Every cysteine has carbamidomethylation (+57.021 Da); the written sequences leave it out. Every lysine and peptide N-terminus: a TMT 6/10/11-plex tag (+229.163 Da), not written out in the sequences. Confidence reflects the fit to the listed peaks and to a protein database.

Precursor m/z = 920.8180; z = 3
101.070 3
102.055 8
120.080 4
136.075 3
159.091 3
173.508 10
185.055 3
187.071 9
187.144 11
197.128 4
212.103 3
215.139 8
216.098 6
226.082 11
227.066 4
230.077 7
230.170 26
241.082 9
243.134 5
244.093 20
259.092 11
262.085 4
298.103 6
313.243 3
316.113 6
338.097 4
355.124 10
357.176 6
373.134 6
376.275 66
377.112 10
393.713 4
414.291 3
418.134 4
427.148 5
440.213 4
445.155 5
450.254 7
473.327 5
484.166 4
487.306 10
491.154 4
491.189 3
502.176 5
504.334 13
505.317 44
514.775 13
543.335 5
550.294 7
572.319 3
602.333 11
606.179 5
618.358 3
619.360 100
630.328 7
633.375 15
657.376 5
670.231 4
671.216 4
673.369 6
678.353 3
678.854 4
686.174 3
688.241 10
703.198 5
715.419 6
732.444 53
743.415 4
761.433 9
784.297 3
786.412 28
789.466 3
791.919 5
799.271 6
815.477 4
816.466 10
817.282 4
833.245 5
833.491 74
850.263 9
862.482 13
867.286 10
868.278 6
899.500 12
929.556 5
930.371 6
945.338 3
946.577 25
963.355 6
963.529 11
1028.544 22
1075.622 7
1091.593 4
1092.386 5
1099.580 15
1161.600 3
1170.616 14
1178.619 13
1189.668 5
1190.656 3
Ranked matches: {"ALENELEAAQGNLSQTTQEQK": "confident"}
Modifications: only the fixed ones
Formula: C110[13C]8H196N30[15N]2O43
Monoisotopic mass: 2759.4343 Da
Mass error: -0.8 ppm
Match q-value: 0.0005
Species: Homo sapiens
Observed mass: 2759.432 Da
Peak identities: Imm-Q 101.07, Imm-E 102.06, cleaved tag 230.17, int ENE-H2O 355.12, int LEN 357.18, int ENE 373.13, y(1) 376.28, b(2) 414.29, y(2)-NH3 487.31, y(2) 504.33, b(3) 543.34, y(3) 633.38, b(4) 657.38, y(4) 761.43, b(5) 786.41, y(5) 862.48, b(6) 899.50, y(6) 963.53, b(7) 1028.54, y(7) 1091.59, b(8) 1099.58, y(8)-NH3 1161.60, b(9) 1170.62, y(8) 1178.62

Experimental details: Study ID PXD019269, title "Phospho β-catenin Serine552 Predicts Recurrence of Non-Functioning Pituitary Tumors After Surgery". Sample origin: Homo sapiens. Experimental condition: material: pituitary tumour tissue; clinical group: non-functioning pituitary tumour; extract: TiO2 phosphopeptide enrichment; tmt channels: non-invasive/non-recurrent (126), invasive (127, 129), recurrent (130); fraction: bRPLC fraction 12. Cleaved with trypsin. Instrument: LTQ Orbitrap; fragmentation: HCD.